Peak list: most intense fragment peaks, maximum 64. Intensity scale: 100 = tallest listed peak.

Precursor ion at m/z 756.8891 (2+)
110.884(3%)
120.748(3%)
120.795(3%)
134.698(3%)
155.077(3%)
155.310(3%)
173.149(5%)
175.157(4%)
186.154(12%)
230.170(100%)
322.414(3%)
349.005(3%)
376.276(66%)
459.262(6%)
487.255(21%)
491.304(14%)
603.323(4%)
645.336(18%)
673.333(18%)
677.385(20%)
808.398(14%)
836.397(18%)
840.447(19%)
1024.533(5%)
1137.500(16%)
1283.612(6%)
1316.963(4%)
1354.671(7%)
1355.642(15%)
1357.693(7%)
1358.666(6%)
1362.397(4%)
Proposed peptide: [TMT6plex]-PC[Carbamidomethyl]WYWDK[TMT6plex]
Conf.: firm, 98%
Elemental formula: C67[13C]8H103N13[15N]2O16S | Calculated monoisotopic mass: 1511.7637 Da | Mass error: -0.0 ppm | Cleavages seen: 5 of 6 | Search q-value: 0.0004 | Observed mass: 1511.764 Da | Stretches of unproven order: P1-C2
What each peak is:
110.884(3%) [?]
120.748(3%) [?]
120.795(3%) [?]
134.698(3%) [?]
155.077(3%) [?]
155.310(3%) [?]
173.149(5%) [?]
175.157(4%) [?]
186.154(12%) [?]
230.170(100%) [tag ion]
322.414(3%) [?]
349.005(3%) [?]
376.276(66%) [y1]
459.262(6%) [a2]
487.255(21%) [b2]
491.304(14%) [y2]
603.323(4%) [?]
645.336(18%) [a3]
673.333(18%) [b3]
677.385(20%) [y3]
808.398(14%) [a4]
836.397(18%) [b4]
840.447(19%) [y4]
1024.533(5%) [?]
1137.500(16%) [b6]
1283.612(6%) [?]
1316.963(4%) [?]
1354.671(7%) [?]
1355.642(15%) [?]
1357.693(7%) [?]
1358.666(6%) [?]
1362.397(4%) [?]

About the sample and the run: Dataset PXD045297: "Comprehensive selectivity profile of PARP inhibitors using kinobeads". The sample was sourced from Homo sapiens. Sample conditions: material: lysate mix of HEK293, K-562, HepG2 cells and placenta; method: kinobeads pull-down, TMT labelled. Proteolytic enzyme: trypsin.